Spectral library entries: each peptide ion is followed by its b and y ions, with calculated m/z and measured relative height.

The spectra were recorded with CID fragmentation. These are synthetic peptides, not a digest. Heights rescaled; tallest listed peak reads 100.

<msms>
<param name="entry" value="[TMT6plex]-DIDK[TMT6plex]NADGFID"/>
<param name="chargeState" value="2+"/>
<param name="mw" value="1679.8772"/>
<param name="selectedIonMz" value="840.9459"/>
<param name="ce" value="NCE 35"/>
<mz_values>345.197 458.281 522.808 558.327 566.246 573.308 615.840 644.351 717.885 751.326 774.427 930.566 1044.609 1108.584 1115.646 1223.611 1230.673 1336.695 1434.763</mz_values>
<intensity_values>5 3 6 5 3 28 100 19 55 2 54 2 1 19 2 2 1 3 1</intensity_values>
<ann>"b1" "b2" "b5++" "b6++" "y5" "b3" "b7++" "b8++" "b9++" "y7" "b10++" "b4" "b5" "y8" "b6" "y9" "b7" "y10" "b9"</ann>
</msms>

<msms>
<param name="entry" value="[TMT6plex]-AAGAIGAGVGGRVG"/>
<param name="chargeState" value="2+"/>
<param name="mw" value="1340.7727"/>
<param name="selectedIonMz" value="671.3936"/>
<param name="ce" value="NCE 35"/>
<mz_values>301.207 372.244 429.266 445.252 457.264 500.303 544.320 584.343 601.342 613.387 633.878 729.400 741.446 798.467 842.484 897.536 913.521 954.557 970.543 1011.578 1041.580 1167.680</mz_values>
<intensity_values>3 2 2 1 7 5 1 100 3 6 15 4 2 3 2 3 2 1 5 1 4 1</intensity_values>
<ann>"b1" "b2" "b3" "y5" "y11++" "b4" "y6" "b12++" "y7" "b5" "b13++" "y9" "b7" "b8" "y10" "b9" "y11" "b10" "y12" "b11" "y13" "b12"</ann>
</msms>

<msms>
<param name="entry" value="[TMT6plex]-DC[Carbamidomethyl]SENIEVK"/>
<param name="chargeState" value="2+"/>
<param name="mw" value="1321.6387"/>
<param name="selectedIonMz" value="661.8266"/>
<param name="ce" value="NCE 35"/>
<mz_values>244.658 246.181 345.197 375.224 488.308 489.732 505.228 592.260 602.351 721.302 731.393 818.425 835.345 948.429 978.456 1077.472 1176.540</mz_values>
<intensity_values>2 17 7 5 5 5 13 12 12 26 2 4 61 34 5 100 32</intensity_values>
<ann>"y4++" "y2" "b1" "y3" "y4" "y8++" "b2" "b3" "y5" "b4" "y6" "y7" "b5" "b6" "y8" "b7" "b8"</ann>
</msms>

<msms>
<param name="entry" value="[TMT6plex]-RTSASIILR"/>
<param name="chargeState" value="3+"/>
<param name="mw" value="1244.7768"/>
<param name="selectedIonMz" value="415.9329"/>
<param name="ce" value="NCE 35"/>
<mz_values>175.119 193.639 201.147 244.163 257.689 288.203 301.205 323.198 336.724 366.714 386.271 401.287 423.256 430.764 479.798 487.319 514.371 536.340 574.351 601.403 645.388 672.440 732.420 759.472 845.504 860.520 958.588</mz_values>
<intensity_values>30 6 3 4 3 18 3 3 3 19 6 100 28 2 96 2 19 31 3 19 1 6 3 4 11 3 5</intensity_values>
<ann>"y1" "b1++" "y3++" "b2++" "y4++" "y2" "y5++" "b4++" "y6++" "b5++" "b1" "y3" "b6++" "y8++" "b7++" "b2" "y4" "b8++" "b3" "y5" "b4" "y6" "b5" "y7" "b6" "y8" "b7"</ann>
</msms>

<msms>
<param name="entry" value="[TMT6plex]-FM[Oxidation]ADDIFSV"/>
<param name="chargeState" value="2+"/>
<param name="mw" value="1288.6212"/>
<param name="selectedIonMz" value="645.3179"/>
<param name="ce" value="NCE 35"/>
<mz_values>205.118 352.187 377.239 524.274 580.298 595.311 710.338 825.365 938.449 1085.517</mz_values>
<intensity_values>20 26 4 2 4 15 2 11 100 83</intensity_values>
<ann>"y2" "y3" "b1" "b2" "y5" "b3" "b4" "b5" "b6" "b7"</ann>
</msms>

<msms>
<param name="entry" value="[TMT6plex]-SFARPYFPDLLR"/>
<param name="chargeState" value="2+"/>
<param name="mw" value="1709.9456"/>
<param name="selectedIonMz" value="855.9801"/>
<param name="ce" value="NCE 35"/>
<mz_values>288.203 317.202 401.287 464.271 516.314 535.308 549.800 613.367 624.348 655.840 691.409 697.883 712.382 760.435 768.924 788.462 923.499 951.525 1020.551 1098.593 1176.652 1195.646 1310.673 1423.757 1536.841</mz_values>
<intensity_values>1 1 67 2 1 4 2 6 2 23 14 3 5 4 17 2 2 3 21 5 1 1 100 3 20</intensity_values>
<ann>"y2" "b1" "y3" "b2" "y4" "b3" "b7++" "y5" "y10++" "b9++" "b4" "y11++" "b10++" "y6" "b11++" "b5" "y7" "b6" "y8" "b7" "y9" "b8" "b9" "b10" "b11"</ann>
</msms>

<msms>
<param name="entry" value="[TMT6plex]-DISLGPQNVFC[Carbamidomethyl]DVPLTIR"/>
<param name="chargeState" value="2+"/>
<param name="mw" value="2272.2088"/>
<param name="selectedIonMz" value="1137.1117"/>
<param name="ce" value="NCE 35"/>
<mz_values>345.197 389.251 458.281 545.313 599.388 658.397 667.350 698.456 715.419 731.380 808.417 812.472 813.483 940.530 965.017 973.514 1054.573 1120.582 1153.641 1219.650 1300.710 1333.693 1460.740 1461.752 1558.805 1575.767 1615.826 1674.836 1728.910 1815.942 1884.973 1929.026</mz_values>
<intensity_values>10 1 6 15 33 8 1 100 17 1 2 3 5 11 1 9 15 13 16 3 12 6 2 2 12 32 10 15 1 1 3 2</intensity_values>
<ann>"b1" "y3" "b2" "b3" "y5" "b4" "y11++" "y6" "b5" "y12++" "y14++" "b6" "y7" "b7" "y17++" "y8" "b8" "y9" "b9" "y10" "b10" "y11" "b11" "y12" "y13" "b12" "y14" "b13" "y15" "y16" "b15" "y17"</ann>
</msms>